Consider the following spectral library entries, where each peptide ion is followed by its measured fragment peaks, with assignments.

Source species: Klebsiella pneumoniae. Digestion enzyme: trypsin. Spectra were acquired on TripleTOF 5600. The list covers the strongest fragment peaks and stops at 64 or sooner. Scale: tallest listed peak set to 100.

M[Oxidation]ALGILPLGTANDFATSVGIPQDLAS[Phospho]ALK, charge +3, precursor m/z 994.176
219.080 15 b2
226.119 9 int PQ
240.135 4
242.150 3 int ALG
246.156 4
260.198 3 y2
268.166 8 b3-CH4SO
284.198 3 int LGI
301.115 3 int AND
325.187 8 b4-CH4SO
332.164 21 b3
341.146 21 int PQD
351.204 4
389.186 24 b4
400.255 9 y4-H3PO4
438.272 11 b5-CH4SO
454.230 9 int IPQD
457.249 9
459.182 4
462.761 19 y9-H3PO4(2+)
471.294 16 y5-H3PO4
474.275 20 a5
498.233 5 y4
502.270 35 b5
503.280 9
525.268 7 int PQDLA
542.291 3
551.357 22 b6-CH4SO
553.298 4
554.297 7 int PLGTAN
570.336 7
584.379 14 y6-H3PO4
587.361 13 a6
594.289 7
615.355 32 b6
651.311 4
652.298 5
665.326 6 y6-NH3
669.321 23
677.303 5
682.358 6 y6
699.405 18 y7-H3PO4
750.419 5
778.412 12
782.408 11
788.394 5
810.432 6
825.490 7 b8
870.419 5
887.434 5
889.467 3
906.510 9
924.516 100 y9-H3PO4
942.520 6
970.465 7
988.468 3
1022.493 34 y9
1037.597 6 y10-H3PO4
1094.623 33 y11-H3PO4
1135.522 3
1192.597 8 y11
1193.635 6
1280.730 7 y13-H3PO4
1283.664 8 b13
Confidence: confident

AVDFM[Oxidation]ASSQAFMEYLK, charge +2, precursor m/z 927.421
129.103 11 y1-H2O
130.086 5 y1-NH3
136.062 100
136.076 10 imm Y
143.118 19 a2
147.113 11 y1
171.112 18 b2
175.119 10
191.085 4
197.128 3
201.123 4
214.087 14
219.079 10
219.113 3
226.118 3
235.107 12
244.092 4
249.160 3
260.197 7 y2
261.090 9
262.086 9
274.187 3
286.140 32 b3
293.097 4
295.111 4
312.048 10
330.061 16
346.138 3
348.071 5
395.200 3
405.211 8
408.156 3 int FME
410.026 9
410.136 21 int DFM[Oxidation]
423.259 12 y3
424.152 7 int MEY
428.037 30
476.215 3
481.178 9 int DFM[Oxidation]A
501.276 13
508.003 15
552.302 9 y4
562.233 3 b5-H2O
590.230 3
642.243 3
683.345 11 y5
738.390 27
786.377 3
802.383 10
830.410 8 y6
853.404 4
901.449 12 y7
954.461 8
1025.496 4
1026.510 4
1096.550 4
1116.534 4 y9
1117.532 4 y9 13C
1160.504 4
1177.511 8
1185.535 4
1203.573 15 y10
1274.614 10 y11
1275.598 8
Confidence: fairly confident